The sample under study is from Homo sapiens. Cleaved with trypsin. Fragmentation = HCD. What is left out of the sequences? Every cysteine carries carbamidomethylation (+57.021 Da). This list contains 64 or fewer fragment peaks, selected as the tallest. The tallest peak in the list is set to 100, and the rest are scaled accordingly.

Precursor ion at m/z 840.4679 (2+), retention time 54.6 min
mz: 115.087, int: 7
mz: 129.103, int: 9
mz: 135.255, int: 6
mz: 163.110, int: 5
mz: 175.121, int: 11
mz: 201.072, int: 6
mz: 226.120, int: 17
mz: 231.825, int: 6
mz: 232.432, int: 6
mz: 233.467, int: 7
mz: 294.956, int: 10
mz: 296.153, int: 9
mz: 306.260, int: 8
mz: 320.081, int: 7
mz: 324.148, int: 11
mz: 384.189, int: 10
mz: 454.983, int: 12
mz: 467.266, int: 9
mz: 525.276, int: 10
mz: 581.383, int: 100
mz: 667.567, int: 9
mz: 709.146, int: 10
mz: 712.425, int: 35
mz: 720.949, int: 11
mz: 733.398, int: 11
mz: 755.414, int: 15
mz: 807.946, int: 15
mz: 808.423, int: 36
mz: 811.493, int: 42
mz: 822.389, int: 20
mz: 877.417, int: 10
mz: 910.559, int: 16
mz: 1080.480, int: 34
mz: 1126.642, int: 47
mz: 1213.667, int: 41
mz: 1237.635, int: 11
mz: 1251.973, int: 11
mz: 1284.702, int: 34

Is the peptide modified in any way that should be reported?
Yes, the peptide carries deamidation on Q8.

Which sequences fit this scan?
LGPQASSQ[Deamidated]VVMPPLVR (prob. 99%)

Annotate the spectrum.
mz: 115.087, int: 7 none
mz: 129.103, int: 9 none
mz: 135.255, int: 6 none
mz: 163.110, int: 5 none
mz: 175.121, int: 11 y1+
mz: 201.072, int: 6 none
mz: 226.120, int: 17 PQ internal
mz: 231.825, int: 6 none
mz: 232.432, int: 6 none
mz: 233.467, int: 7 none
mz: 294.956, int: 10 none
mz: 296.153, int: 9 none
mz: 306.260, int: 8 none
mz: 320.081, int: 7 none
mz: 324.148, int: 11 none
mz: 384.189, int: 10 PQAS internal
mz: 454.983, int: 12 none
mz: 467.266, int: 9 b5+
mz: 525.276, int: 10 none
mz: 581.383, int: 100 y5+
mz: 667.567, int: 9 none
mz: 709.146, int: 10 none
mz: 712.425, int: 35 y6+
mz: 720.949, int: 11 none
mz: 733.398, int: 11 none
mz: 755.414, int: 15 y14++
mz: 807.946, int: 15 none
mz: 808.423, int: 36 none
mz: 811.493, int: 42 y7+
mz: 822.389, int: 20 none
mz: 877.417, int: 10 none
mz: 910.559, int: 16 y8+
mz: 1080.480, int: 34 none
mz: 1126.642, int: 47 y10+
mz: 1213.667, int: 41 y11+
mz: 1237.635, int: 11 none
mz: 1251.973, int: 11 none
mz: 1284.702, int: 34 y12+

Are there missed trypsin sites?
The peptide contains none.

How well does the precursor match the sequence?
Theoretical m/z = 840.4611, thus error = +8.1 ppm.

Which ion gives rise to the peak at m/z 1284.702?
Peak m/z 1284.702 -> y12+: the last 12 residues (ASSQVVMPPLVR), charge 1+.

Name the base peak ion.
m/z 581.383, ion y5+, the last 5 residues (PPLVR), charge 1+.